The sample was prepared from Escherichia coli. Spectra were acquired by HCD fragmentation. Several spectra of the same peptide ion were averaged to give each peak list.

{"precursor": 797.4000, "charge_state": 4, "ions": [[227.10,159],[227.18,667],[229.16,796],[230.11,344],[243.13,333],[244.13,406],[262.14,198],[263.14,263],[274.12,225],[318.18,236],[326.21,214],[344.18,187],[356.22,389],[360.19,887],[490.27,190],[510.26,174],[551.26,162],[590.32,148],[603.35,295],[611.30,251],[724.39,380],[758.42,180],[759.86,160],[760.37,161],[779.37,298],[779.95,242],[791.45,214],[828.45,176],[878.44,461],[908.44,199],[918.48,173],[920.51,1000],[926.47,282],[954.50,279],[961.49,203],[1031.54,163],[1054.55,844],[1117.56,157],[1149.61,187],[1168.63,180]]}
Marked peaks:
y2	262.14
y4	510.26
y5	611.30
y6	724.39
y8	920.51
y10	1149.61
b2	227.18
b7	791.45
b8	954.50
b9	1117.56
b13(2+)	759.86
y2-H2O	244.13
y9-NH3	1031.54
b13(2+) M+1	760.37
Peptide call: LIAQHVEYYSDQAVSWFTQPVLTTFDK (probable)
Mods: none
Molecular formula: C149H216N34O44
Explained intensity: 35%
Cleavages seen: 11 of 26
Taxon: Escherichia coli